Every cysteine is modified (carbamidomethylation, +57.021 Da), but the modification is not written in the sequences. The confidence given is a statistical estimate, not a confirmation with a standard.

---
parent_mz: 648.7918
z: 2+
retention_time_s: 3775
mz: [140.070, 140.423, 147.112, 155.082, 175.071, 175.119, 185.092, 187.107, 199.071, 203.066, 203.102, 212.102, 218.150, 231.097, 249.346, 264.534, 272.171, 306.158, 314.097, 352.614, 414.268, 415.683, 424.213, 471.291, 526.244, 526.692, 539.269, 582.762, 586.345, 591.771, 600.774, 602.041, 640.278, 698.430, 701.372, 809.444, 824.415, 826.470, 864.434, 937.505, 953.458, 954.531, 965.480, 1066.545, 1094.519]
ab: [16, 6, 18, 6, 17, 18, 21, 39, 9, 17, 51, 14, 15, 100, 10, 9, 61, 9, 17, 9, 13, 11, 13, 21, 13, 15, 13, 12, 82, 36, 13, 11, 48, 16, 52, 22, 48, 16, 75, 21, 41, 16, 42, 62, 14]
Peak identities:
  586.35 y4
  864.43 y6
  272.17 y2
  701.37 y5
  640.28 parent-NH3++
  965.48 y7
  175.12 y1
  175.07 a2
  203.07 b2
  314.10 b3-H2O
  1094.52 y8
Rank 1: DSETYDWKPR (confidence 0.90)
Mods: none
Mass error: -7.1 ppm
Backbone bonds with an ion: 7 of 9
Measured neutral mass: 1295.569 Da

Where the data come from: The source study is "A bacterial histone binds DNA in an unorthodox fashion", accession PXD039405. Sample details: organism: Bdellovibrio bacteriovorus; material: cells; extract: whole cell extract; method: Q Exactive, HCD, 120 min gradient. The proteins underwent trypsin digestion. The peptide ions were fragmented by HCD.